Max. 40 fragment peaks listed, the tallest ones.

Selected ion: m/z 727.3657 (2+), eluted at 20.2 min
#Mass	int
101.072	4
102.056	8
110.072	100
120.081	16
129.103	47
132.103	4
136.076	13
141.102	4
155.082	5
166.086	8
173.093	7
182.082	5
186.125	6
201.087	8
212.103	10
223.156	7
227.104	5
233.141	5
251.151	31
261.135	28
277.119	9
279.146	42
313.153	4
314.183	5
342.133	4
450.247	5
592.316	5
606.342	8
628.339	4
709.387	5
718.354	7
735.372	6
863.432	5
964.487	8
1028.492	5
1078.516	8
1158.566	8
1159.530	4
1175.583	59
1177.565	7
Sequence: [Formyl]-IHPNTQEGVRQF (85%)
Mods: formylation on the N-terminus
Molecular formula: C63H96N20O20
Monoisotopic mass: 1452.7110 Da
Precursor mass error: +4.0 ppm
Source protein: Plastocyanin-like domain-containing protein (NITMOv2_3660, A0A0K2GHG0)
Species: Nitrospira moscoviensis
Neutral mass: 1452.717 Da
Identified fragments: 166.086 [y1], 450.247 [y3], 606.342 [y5], 735.372 [y6], 863.432 [y7], 964.487 [y8], 1078.516 [y9], 1175.583 [y10], 279.146 [b2], 277.119 [y2-NH3], 1158.566 [y10-NH3], 261.135 [b2-H2O], 251.151 [a2], 718.354 [p-H2O(2+)], 212.103 [int(PN)], 313.153 [int(PNT)], 101.072 [imm. Q], 102.056 [imm. E], 110.072 [imm. H], 120.081 [imm. F]

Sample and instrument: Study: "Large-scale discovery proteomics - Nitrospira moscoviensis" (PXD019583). The sample was obtained from Nitrospira moscoviensis. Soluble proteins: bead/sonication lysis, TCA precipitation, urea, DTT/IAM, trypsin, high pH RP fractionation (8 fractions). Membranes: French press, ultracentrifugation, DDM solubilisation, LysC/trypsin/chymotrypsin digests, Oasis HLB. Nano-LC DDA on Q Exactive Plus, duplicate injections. Recorded for this sample: strain: M-1; genome: NZ_CP011801.1; material: cells; medium: NOB mineral salts medium with nitrite; setting: membrane bioreactor, steady state; extract: membrane protein fraction (DDM solubilised). Proteins were digested with chymotrypsin.